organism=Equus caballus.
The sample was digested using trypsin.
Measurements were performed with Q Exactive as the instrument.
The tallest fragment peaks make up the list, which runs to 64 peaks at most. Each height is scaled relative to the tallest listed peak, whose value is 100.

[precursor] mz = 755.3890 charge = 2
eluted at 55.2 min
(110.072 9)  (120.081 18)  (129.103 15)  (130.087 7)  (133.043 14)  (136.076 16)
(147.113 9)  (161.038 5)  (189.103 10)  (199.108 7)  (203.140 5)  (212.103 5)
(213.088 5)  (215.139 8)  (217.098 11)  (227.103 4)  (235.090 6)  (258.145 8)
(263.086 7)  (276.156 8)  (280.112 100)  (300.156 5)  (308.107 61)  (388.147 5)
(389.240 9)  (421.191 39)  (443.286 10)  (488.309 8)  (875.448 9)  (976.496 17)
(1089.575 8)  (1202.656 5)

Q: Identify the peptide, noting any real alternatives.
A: C(cam)FLLTSNADVIEK, high

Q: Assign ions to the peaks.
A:
mz,ion
120.081,imm. F
129.103,y1-H2O
130.087,y1-NH3
133.043,a1
147.113,y1
215.139,internal LT
258.145,y2-H2O
276.156,y2
280.112,a2
308.107,b2
388.147,internal SNAD
389.240,y3
421.191,b3
488.309,y4
875.448,y8
976.496,y9
1089.575,y10
1202.656,y11

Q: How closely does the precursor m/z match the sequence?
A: The calculated value is m/z 755.3845, and the resulting error is +5.9 ppm.